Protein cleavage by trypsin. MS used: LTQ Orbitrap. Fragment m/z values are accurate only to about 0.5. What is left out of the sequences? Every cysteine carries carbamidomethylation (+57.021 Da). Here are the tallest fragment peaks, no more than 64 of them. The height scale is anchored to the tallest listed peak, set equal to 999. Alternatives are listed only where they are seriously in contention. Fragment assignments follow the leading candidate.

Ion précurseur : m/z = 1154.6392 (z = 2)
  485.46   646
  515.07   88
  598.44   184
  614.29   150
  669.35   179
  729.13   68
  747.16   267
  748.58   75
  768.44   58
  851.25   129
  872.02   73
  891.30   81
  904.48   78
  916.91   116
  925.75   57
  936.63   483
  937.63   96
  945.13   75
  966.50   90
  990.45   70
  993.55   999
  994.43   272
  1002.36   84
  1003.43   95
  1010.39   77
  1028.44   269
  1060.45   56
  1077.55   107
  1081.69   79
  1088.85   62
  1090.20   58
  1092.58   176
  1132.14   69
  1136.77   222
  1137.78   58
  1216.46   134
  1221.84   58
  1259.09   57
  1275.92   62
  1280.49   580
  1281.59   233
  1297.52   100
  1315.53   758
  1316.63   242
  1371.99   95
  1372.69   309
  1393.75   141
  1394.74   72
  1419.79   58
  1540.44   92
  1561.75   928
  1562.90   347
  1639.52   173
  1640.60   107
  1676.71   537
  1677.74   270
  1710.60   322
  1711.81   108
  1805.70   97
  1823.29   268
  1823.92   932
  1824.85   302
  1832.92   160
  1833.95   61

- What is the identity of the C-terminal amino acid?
  Lysine, i.e. K.

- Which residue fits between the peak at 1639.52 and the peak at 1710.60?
  The observed gap, 71.08, agrees with the residue mass of alanine (A), 71.04.

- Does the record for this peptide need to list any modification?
  No reportable modification.

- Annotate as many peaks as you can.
  485.46: y5+; 598.44: y6+ +I; 669.35: y7+ +A; 768.44: y8+ +V; 936.63: y10+ +PA; 993.55: y11+ +G; 1092.58: y12+ +V; 1280.49: y14+ +MG; 1393.75: y15+ +I; 1561.75: y17+ +PA; 1676.71: y18+ +D; 1832.92: y20+ +GV; 916.91: y20++; 966.50: y21++ +V; 1002.36: y22++ +A; 747.16: b8+; 1028.44: b11+ +PAI; 1216.46: b13+ +MG; 1315.53: b14+ +V; 1372.69: b15+ +G; 1540.44: b17+ +PA; 1639.52: b18+ +V; 1710.60: b19+ +A; 1823.92: b20+ +I; 515.07: b6-H2O+; 614.29: b7-H2O+; 729.13: b8-H2O+; 1010.39: b11-H2O+; 1297.52: b14-H2O+; 1805.70: b20-H2O+; 937.63: y10+ isotope; 994.43: y11+ isotope; 1281.59: y14+ isotope; 1316.63: b14+ isotope; 1394.74: y15+ isotope; 1562.90: y17+ isotope; 1640.60: b18+ isotope; 1677.74: y18+ isotope; 1824.85: b20+ isotope; 1833.95: y20+ isotope

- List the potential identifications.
  SFAAVGVDPAIMGVGPAVAIPAAVK - almost certain, 99%

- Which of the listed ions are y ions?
  y5, y6, y7, y8, y10, y11, y12, y14, y15, y17, y18, y20, y21 and y22.

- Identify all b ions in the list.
  b8, b11, b13, b14, b15, b17, b18, b19 and b20.